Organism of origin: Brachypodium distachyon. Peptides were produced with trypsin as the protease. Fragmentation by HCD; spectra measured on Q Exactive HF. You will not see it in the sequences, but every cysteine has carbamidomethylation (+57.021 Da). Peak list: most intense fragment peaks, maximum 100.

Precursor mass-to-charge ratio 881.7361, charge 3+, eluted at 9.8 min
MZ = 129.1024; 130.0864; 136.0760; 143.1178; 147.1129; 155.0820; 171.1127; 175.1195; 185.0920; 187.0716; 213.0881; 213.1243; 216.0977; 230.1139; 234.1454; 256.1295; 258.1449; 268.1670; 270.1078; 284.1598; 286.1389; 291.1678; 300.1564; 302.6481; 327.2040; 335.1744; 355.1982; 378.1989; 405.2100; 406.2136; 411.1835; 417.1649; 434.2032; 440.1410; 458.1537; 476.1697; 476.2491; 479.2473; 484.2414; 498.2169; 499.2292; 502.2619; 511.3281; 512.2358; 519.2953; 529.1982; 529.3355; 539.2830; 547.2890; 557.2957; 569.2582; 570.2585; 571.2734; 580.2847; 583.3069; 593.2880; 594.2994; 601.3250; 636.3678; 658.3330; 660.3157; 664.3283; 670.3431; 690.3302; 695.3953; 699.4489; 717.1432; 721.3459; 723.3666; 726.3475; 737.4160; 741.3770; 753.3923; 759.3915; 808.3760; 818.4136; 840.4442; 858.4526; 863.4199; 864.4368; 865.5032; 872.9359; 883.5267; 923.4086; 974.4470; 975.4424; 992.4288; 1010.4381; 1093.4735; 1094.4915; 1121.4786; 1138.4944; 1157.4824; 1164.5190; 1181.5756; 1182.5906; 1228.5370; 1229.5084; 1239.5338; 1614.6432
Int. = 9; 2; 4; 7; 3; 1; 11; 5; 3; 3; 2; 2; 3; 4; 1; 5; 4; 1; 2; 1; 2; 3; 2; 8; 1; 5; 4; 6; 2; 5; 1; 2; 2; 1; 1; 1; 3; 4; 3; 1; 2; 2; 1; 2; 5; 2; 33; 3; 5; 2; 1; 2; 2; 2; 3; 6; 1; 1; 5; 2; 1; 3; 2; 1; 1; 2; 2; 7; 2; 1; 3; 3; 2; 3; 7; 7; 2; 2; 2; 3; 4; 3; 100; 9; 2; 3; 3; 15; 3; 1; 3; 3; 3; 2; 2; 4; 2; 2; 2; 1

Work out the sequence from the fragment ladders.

The precursor's neutral mass is 2642.186 Da, given m/z 881.7361 and charge 3+.

y ions in order from the C-terminus, measured from water plus a proton (19.018):
y1 147.1129: +128.0951 = K
y2 234.1454: +87.0325 = S
y3 291.1678: +57.0224 = G
y4 378.1989: +87.0311 = S
y5 479.2473: +101.0484 = T
y6 593.2880: +114.0407 = N
y7 664.3283: +71.0403 = A
y8 721.3459: +57.0176 = G
y9 808.3760: +87.0301 = S
y10 923.4086: +115.0326 = D
y11 1010.4381: +87.0295 = S
y12 1138.4944: +128.0563 = Q
y13 1239.5338: +101.0394 = T
Interval from the last y ion to the full peptide (MH+): 1403.66 = an unassigned stretch

Reading from the N-terminal end, the b series starts at a proton (1.007):
b2 171.1127: +170.1054 = maybe A + V, or G + L/I; order not shown
b3 258.1449: +87.0322 = S
b4 355.1982: +97.0533 = P
b6 557.2957: +202.0975 = maybe A + M, or T + T; order not shown
b7 658.3330: +101.0373 = T
b8 759.3915: +101.0585 = T
b9 858.4526: +99.0611 = V

Given the precursor mass, the b ion at 858.4526 and the y ion at 1239.5338 break bonds that are 546.21 apart: an unassigned stretch

From these steps alone: {170.1054}SP{202.0975}TTV{546.21}TQSDSGANTSGSK.

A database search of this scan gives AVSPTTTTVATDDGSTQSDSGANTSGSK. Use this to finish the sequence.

- AV: calculated 170.106, observed 170.1054
- TT: calculated 202.095, observed 202.0975
- ATDDGS: calculated 546.192, observed 546.21
Calculated mass 2642.179 Da; observed 2642.186 Da.

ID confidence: 0.99
Peak labels: {"147.1129": "y1", "234.1454": "y2", "291.1678": "y3", "378.1989": "y4", "479.2473": "y5", "593.2880": "y6", "664.3283": "y7", "721.3459": "y8", "808.3760": "y9", "923.4086": "y10", "1010.4381": "y11", "1138.4944": "y12", "1239.5338": "y13", "1094.4915": "y23++", "171.1127": "b2", "258.1449": "b3", "355.1982": "b4", "557.2957": "b6", "658.3330": "b7", "759.3915": "b8", "858.4526": "b9", "129.1024": "y1-H2O", "130.0864": "y1-NH3", "992.4288": "y11-H2O", "1121.4786": "y12-NH3", "1228.5370": "y26-NH3++", "539.2830": "b6-H2O", "741.3770": "b8-H2O", "840.4442": "b9-H2O", "143.1178": "a2", "327.2040": "a4", "216.0977": "internal SGA", "284.1598": "internal VSP", "286.1389": "internal SPT", "300.1564": "internal PTT"}